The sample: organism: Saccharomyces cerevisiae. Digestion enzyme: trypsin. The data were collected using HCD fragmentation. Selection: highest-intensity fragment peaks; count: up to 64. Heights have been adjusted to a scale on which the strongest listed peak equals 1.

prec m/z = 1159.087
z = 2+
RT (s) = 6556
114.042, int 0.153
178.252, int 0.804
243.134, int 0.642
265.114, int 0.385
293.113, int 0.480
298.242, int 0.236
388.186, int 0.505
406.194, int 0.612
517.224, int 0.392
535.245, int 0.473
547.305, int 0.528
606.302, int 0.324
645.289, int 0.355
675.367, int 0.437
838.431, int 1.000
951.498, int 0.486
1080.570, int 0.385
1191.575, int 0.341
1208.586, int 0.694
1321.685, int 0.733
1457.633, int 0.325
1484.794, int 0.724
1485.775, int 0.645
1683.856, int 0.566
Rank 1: EYLEVAQYLQEIYQTDAIK
Confidence: near certain, 99%
PTMs: none
Molecular formula: C106H161N23O35
Backbone bonds with an ion: 10 of 18
Measured neutral mass: 2316.159 Da
Residues whose order the peaks leave open: E1-Y2, A6-Y8, L9-Q10, T15-K19
Annotation:
838.431: y(7)
1321.685: y(11)
243.134: LE internal
406.194: b(3)
1683.856: y(14)
547.305: y(5)
388.186: b(3)-H2O
951.498: y(8)
293.113: b(2)
535.245: b(4)
675.367: y(6)
517.224: b(4)-H2O
265.114: a(2)
1080.570: y(9)
1191.575: y(10)-NH3